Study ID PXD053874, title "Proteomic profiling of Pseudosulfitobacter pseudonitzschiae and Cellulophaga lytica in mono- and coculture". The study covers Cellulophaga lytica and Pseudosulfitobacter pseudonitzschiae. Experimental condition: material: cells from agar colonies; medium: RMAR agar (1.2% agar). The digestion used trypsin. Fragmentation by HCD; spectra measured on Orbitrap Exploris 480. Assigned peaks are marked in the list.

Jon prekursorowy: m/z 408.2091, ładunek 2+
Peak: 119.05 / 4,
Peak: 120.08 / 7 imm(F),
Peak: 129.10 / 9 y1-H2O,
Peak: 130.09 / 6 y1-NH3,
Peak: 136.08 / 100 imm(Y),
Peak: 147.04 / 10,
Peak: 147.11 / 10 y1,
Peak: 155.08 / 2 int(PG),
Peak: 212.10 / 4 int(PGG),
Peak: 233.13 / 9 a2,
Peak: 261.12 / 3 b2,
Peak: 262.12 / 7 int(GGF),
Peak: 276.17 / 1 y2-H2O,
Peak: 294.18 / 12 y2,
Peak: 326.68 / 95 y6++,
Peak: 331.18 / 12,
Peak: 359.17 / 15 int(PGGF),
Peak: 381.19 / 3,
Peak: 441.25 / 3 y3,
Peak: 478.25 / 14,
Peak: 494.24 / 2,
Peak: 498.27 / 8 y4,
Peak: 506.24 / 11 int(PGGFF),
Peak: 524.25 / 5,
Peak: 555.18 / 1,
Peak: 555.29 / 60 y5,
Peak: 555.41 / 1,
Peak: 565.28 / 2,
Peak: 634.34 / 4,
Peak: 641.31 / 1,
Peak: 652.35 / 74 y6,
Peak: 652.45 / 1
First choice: YPGGFFK
Match confidence: 0.99
PTMs: none
Chemical formula: C42H54N8O9
Precursor error: +2.8 ppm
Backbone bonds with an ion: 6 of 6
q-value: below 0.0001
From protein: Polyribonucleotide nucleotidyltransferase (pnp, F0RB86)
Organism: Cellulophaga lytica
Order not fixed by the main ion series: none